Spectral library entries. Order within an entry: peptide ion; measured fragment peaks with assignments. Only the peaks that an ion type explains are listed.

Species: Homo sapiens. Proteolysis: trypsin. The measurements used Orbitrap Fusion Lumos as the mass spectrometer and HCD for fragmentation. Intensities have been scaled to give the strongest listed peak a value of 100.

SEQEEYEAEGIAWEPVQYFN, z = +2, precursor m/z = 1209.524
120.081	39	F immonium
133.061	15	y1
136.076	30	Y immonium
159.092	20	W immonium
240.099	11	int(AEG-H2O)
258.109	31	int(AEG)
263.103	14	y2-NH3
280.130	30	y2
325.187	100	int(PVQ)
387.151	20	int(EQE)
443.194	14	y3
474.185	19	b4
488.253	25	int(PVQY)
571.253	27	y4
603.228	18	b5
635.318	21	int(PVQYF)
749.272	11	b6-NH3
766.290	19	b6
767.373	84	y6
895.333	12	b7
1152.436	15	b10
Confidence: 0.99